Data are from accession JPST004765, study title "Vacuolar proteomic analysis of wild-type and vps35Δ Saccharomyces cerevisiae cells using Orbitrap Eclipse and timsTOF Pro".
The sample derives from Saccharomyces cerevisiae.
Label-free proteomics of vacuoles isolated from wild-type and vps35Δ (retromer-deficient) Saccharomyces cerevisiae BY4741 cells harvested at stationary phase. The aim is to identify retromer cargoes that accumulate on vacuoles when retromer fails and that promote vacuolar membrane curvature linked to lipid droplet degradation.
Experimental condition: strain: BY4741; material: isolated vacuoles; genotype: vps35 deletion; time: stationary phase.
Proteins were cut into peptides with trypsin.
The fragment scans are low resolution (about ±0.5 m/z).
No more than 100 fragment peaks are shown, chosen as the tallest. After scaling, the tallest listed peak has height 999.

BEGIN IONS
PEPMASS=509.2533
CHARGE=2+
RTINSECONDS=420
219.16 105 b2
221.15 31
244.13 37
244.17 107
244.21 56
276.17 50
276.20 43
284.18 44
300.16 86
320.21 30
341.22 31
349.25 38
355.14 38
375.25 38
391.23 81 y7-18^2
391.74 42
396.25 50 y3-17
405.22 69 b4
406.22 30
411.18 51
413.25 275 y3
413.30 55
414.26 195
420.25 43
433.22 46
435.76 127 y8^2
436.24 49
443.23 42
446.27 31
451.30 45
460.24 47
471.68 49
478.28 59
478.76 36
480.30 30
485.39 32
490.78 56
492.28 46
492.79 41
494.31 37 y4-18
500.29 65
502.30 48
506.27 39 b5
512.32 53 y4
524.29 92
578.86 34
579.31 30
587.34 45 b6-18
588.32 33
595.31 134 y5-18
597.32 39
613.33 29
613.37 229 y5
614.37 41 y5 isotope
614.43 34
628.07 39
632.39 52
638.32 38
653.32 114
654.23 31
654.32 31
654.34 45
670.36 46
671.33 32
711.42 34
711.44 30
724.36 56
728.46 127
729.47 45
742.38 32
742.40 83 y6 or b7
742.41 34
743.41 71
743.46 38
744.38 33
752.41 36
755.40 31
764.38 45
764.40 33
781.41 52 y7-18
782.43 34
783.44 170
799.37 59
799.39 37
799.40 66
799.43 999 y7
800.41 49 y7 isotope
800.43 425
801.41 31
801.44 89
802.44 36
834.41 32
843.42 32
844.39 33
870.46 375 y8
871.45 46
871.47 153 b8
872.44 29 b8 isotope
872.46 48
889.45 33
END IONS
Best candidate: FAGETVHEK
Confidence: near certain
Modified residues: none; Calculated mass: 1016.4927 Da; Error: -0.7 ppm; Protein match: SWR1-complex protein 5 (SWC5, P38326); Residues: 160-168; Protein's organism: Saccharomyces cerevisiae; Order taken from the database: G3-E4, H7-E8